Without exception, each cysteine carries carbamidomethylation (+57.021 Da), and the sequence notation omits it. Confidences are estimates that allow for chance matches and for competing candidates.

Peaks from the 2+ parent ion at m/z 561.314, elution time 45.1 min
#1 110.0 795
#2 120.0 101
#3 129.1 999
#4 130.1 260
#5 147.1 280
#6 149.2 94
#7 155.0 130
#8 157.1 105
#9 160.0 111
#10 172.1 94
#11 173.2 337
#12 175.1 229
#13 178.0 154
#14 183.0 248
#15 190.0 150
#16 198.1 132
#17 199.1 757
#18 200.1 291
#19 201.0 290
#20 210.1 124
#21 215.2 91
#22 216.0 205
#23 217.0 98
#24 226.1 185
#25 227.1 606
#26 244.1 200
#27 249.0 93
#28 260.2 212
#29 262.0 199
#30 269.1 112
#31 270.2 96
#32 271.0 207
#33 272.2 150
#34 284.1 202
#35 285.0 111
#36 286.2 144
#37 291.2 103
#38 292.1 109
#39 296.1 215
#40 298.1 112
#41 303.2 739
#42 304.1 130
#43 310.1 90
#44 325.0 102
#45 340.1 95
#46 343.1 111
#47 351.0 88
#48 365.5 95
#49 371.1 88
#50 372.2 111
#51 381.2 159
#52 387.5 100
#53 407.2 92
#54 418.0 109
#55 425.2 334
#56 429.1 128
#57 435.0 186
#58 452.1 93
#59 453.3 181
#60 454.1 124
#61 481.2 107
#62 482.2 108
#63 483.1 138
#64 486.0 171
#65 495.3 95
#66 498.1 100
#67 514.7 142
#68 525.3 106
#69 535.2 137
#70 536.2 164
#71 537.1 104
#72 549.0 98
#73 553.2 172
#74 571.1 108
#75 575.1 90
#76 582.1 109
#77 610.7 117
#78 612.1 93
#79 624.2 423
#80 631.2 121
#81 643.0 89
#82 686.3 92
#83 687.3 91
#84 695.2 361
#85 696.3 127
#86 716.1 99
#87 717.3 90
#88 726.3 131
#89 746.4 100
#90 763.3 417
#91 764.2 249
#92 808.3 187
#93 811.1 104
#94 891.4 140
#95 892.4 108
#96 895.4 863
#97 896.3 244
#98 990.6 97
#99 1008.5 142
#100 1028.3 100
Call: ILSLAAQYDK, 0.99
Modified residues: none
Theoretical neutral mass: 1120.6128 Da
Explained intensity: 34%
Cleavages seen: 9 of 9
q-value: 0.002
Peptide ends: one end was not made by the enzyme
Peaks accounted for: 129.1 [y1-H2O+], 147.1 [y1+], 199.1 [a2+], 227.1 [b2+], 262.0 [y2+], 286.2 [a3+], 296.1 [b3-H2O+], 407.2 [y3-H2O+], 425.2 [y3+], 535.2 [y4-H2O+], 536.2 [y4-NH3+], 553.2 [y4+], 624.2 [y5+], 695.2 [y6+], 696.3 [y6+ 13C], 808.3 [y7+], 895.4 [y8+], 896.3 [y8+ 13C], 1008.5 [y9+]

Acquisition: Peptides were generated by digestion with trypsin. The technique used to fragment the peptides was HCD. Fragments were measured at unit resolution, so match them within 0.5 m/z.